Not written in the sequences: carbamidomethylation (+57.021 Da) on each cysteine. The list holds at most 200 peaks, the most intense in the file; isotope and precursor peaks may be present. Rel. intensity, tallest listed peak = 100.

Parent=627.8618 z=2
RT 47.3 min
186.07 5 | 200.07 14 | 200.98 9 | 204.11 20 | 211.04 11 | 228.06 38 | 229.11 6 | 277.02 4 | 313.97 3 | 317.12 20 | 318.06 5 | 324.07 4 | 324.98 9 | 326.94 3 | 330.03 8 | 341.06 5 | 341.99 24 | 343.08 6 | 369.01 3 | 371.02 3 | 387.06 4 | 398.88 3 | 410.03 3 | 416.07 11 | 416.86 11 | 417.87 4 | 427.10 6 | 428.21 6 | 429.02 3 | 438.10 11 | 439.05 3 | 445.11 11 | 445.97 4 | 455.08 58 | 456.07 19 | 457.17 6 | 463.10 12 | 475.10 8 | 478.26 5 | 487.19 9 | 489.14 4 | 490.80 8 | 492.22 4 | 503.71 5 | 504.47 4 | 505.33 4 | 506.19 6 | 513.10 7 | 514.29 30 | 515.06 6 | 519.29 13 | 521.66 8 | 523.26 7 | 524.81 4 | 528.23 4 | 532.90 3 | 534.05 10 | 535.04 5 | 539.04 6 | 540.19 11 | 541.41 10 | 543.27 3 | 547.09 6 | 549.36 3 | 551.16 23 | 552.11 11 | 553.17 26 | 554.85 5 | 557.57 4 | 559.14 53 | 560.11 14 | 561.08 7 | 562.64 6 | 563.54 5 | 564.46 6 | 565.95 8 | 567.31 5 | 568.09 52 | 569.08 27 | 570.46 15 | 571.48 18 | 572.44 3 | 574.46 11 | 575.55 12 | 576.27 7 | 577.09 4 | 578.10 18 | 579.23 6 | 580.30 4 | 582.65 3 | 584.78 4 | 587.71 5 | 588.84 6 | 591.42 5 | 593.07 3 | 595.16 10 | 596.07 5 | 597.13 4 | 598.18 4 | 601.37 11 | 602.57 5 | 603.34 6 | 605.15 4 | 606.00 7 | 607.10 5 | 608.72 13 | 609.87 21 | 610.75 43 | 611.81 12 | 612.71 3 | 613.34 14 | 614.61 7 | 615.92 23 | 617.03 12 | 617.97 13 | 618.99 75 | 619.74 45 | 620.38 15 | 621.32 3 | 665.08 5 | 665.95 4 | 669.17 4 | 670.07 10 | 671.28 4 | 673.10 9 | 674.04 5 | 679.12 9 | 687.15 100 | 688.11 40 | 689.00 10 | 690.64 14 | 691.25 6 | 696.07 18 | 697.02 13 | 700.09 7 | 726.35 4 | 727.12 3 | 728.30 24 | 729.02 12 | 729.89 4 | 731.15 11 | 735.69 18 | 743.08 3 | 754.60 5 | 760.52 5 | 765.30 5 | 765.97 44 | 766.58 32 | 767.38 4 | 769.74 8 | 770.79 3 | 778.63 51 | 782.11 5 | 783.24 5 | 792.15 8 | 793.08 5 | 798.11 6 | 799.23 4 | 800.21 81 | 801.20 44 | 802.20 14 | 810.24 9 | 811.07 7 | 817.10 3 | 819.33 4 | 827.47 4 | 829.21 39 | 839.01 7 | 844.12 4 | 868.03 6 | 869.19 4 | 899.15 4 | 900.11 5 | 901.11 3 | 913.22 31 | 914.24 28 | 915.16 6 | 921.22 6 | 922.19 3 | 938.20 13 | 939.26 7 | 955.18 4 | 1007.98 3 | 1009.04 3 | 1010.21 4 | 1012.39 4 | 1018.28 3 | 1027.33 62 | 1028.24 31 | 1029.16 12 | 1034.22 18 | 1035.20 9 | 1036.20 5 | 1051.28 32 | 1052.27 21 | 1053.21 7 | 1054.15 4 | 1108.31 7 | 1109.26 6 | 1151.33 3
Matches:
1. NLNLIQNQLGK | almost certain
Modifications: none | Elemental formula: C54H95N17O17 | Theoretical neutral mass: 1253.7092 Da | Mass error: -0.1 ppm | Intensity explained: 39% | Cleavages seen: 9 of 10 | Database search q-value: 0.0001 | Neutral mass: 1253.709 Da
Annotation: y3 +LGK at 317.12, y4 +Q at 445.11, y5 +N at 559.14, y6 +Q at 687.15, y7 +I at 800.21, y8 +L at 913.22, y9 +N at 1027.33, y9(2+) at 514.29, b2 +NL at 228.06, b3 +N at 341.99, b4 +L at 455.08, b5 +I at 568.09, b7 +QN at 810.24, b8 +Q at 938.20, b9 +L at 1051.28, b10 +G at 1108.31, y7-NH3 at 783.24, b3-NH3 at 324.98, b4-NH3 at 438.10, b6-NH3 at 679.12, b7-H2O at 792.15, b8-NH3 at 921.22, a3 at 313.97, precursor-H2O(2+) at 618.99, b4-NH3 iso1 at 439.05, y4 iso1 at 445.97, b4 iso1 at 456.07, y5 iso1 at 560.11, y6 iso1 at 688.11, b7-H2O iso1 at 793.08, y7 iso1 at 801.20, b8-NH3 iso1 at 922.19, b8 iso1 at 939.26, y9 iso1 at 1028.24, b9 iso1 at 1052.27, b10 iso1 at 1109.26

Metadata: Enzyme: trypsin. Note that fragmentation was by CID. Fragment tolerance: 0.5 m/z.